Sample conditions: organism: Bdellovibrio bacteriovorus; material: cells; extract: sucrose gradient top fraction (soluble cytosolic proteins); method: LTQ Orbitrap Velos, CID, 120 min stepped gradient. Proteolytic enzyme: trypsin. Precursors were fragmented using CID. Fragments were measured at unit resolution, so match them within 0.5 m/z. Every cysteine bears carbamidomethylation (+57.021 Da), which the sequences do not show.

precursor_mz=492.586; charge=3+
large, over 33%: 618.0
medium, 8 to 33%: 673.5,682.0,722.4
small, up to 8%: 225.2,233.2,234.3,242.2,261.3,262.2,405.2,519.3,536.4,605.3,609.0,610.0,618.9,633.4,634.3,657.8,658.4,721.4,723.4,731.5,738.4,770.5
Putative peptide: IQYMGIHNTSVGR 0.99
Chemical formula: C63H102N20O19S; Intensity explained: 66%; Backbone bonds with an ion: 4 of 12; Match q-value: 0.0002; Residues the ladder does not order: Y3-I6, N8-R13
Ions assigned: 633.4 -> y6, 770.5 -> y7, 618.0 -> y11^2+, 682.0 -> y12^2+, 242.2 -> b2, 609.0 -> y11-H2O^2+, 634.3 -> y6 iso1